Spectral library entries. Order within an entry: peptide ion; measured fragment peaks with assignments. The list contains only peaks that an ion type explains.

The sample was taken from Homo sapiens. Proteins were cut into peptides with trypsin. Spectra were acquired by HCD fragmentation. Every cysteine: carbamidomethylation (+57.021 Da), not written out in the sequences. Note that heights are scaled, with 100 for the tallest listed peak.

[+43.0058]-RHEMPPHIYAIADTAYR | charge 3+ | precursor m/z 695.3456
110.071	12	imm H
136.076	22	imm Y
157.108	5	y_1-H2O
175.119	19	y_1
207.124	12	internal PH-CO
235.119	7	internal PH
267.109	8	internal HE
299.132	32	b_4(2+)
321.155	9	y_2-NH3
347.658	44	b_5(2+)
396.184	5	b_6(2+)
396.688	5	b_6(2+) 13C
456.201	7	b_7-NH3(2+)
464.714	100	b_7(2+)
510.268	32	y_4
521.256	18	b_8(2+)
569.262	5	a_4
597.258	44	b_4
602.788	20	b_9(2+)
625.295	8	y_5
638.306	22	b_10(2+)
689.673	5	precursor-NH3(3+)
809.415	23	y_7
880.454	37	y_8
900.432	6	a_7
928.423	17	b_7
1043.516	80	y_9
1156.601	30	y_10
Estimated confidence: 0.99

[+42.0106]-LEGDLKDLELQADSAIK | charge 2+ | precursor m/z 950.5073
128.107	28	a_1
129.102	56	y_1-H2O
130.086	29	y_1-NH3
147.113	60	y_1
242.186	12	y_2-H2O
243.134	16	internal LE
257.151	24	a_2
260.197	35	y_2
267.134	58	b_2-H2O
285.144	28	b_2
302.099	17	internal EGD
331.234	15	y_3
358.162	12	internal DLE
371.193	16	internal ELQ
415.183	16	internal EGDL
418.266	46	y_4
439.183	28	b_4-H2O
457.193	67	b_4
533.297	26	y_5
604.330	33	y_6
648.842	13	b_11(2+)
732.387	28	y_7
795.388	45	b_7-H2O
845.474	41	y_8
908.470	24	b_8-H2O
941.495	70	precursor-H2O(2+)
974.517	39	y_9
1037.517	30	b_9-H2O
1055.527	23	b_9
1087.599	49	y_10
1202.626	100	y_11
1330.721	42	y_12
1615.851	34	y_15
Estimated confidence: 0.90

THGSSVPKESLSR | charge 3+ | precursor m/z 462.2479
110.072	12	imm H
175.120	13	y_1
211.121	9	a_2
214.084	14	internal GSS-H2O
221.105	5	b_2-H2O
232.094	6	internal GSS
239.116	57	b_2
262.152	6	y_2
296.138	5	b_3
360.209	10	y_6(2+)
375.238	6	y_3
383.168	5	b_4
399.730	5	y_7-H2O(2+)
408.735	78	y_7(2+)
428.565	55	y_12(3+)
452.191	15	b_5-H2O
456.243	12	precursor-H2O(3+)
470.204	14	b_5
541.276	7	a_6
545.301	6	y_10(2+)
551.264	30	b_6-H2O
564.812	8	y_11-H2O(2+)
569.272	33	b_6
573.306	11	y_5-H2O
573.814	77	y_11(2+)
591.314	100	y_5
642.341	5	y_12(2+)
719.410	38	y_6
799.441	4	y_7-NH3
816.464	84	y_7
Estimated confidence: 0.99

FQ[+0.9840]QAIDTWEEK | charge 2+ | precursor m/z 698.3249
120.081	59	imm F
129.102	6	y_1-H2O
130.086	4	y_1-NH3
147.113	8	y_1
172.108	4	internal QA-CO
200.103	9	internal QA
249.123	71	a_2
258.109	7	internal Q[+0.9840]Q
258.145	11	y_2-H2O
276.156	16	y_2
277.118	59	b_2
313.187	6	internal QAI
329.146	4	internal Q[+0.9840]QA
387.190	10	y_3-H2O
405.175	36	b_3
448.219	5	a_4
458.203	4	b_4-H2O
476.214	38	b_4
532.204	3	internal DTWE
551.265	22	y_9-H2O(2+)
561.305	6	a_5
571.292	3	b_5-H2O
589.300	9	b_5
591.278	21	y_4
692.325	44	y_5
704.329	3	b_6
789.341	7	y_6-H2O
807.352	100	y_6
920.436	64	y_7
973.450	4	b_8-H2O
991.473	73	y_8
1101.522	9	y_9-H2O
1102.507	37	y_9-NH3
1119.531	35	y_9
1230.561	2	y_10-H2O
Estimated confidence: 0.99